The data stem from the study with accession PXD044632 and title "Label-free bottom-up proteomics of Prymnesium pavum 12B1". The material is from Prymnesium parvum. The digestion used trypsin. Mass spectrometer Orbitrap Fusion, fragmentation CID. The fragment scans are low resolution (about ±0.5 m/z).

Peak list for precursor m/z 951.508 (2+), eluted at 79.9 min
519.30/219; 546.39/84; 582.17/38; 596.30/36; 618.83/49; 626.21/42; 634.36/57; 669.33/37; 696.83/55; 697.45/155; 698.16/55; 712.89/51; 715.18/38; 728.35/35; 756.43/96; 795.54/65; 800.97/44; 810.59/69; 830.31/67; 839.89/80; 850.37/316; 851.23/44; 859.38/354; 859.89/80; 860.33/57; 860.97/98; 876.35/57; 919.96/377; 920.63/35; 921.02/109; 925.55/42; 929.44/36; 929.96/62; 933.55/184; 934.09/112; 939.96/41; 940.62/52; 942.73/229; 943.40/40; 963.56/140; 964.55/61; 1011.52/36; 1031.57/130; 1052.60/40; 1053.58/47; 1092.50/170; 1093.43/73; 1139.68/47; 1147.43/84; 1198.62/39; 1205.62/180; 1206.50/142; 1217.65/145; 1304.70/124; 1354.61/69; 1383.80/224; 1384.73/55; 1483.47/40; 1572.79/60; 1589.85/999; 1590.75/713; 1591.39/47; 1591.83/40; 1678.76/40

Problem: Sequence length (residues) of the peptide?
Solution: 18 residues long.

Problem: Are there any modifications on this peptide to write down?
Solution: None to report.

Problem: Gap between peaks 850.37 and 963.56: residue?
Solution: Peak-to-peak difference 113.19; matches leucine or isoleucine (L/I), residue mass 113.08.

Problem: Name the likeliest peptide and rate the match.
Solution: ALKPSTVLELSEDGTSVR
Certainty: 99%

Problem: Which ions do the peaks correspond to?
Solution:
519.30  y(5)
634.36  y(6)
697.45  b(7)
795.54  y(15)++
810.59  b(8)
850.37  y(8)
851.23  y(8) isotope
859.38  y(16)++
942.73  p-H2O++
963.56  y(9)
964.55  y(9) isotope
1052.60  b(10)
1092.50  y(10)
1093.43  y(10) isotope
1139.68  b(11)
1205.62  y(11)
1206.50  y(11) isotope
1304.70  y(12)
1383.80  b(13)
1384.73  b(13) isotope
1572.79  y(15)-NH3
1589.85  y(15)
1590.75  y(15) isotope

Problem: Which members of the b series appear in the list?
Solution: b7, b8, b10, b11 and b13.

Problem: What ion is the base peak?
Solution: m/z 1589.85 is due to y(15), that is, the last 15 residues (PSTVLELSEDGTSVR), charge 1+.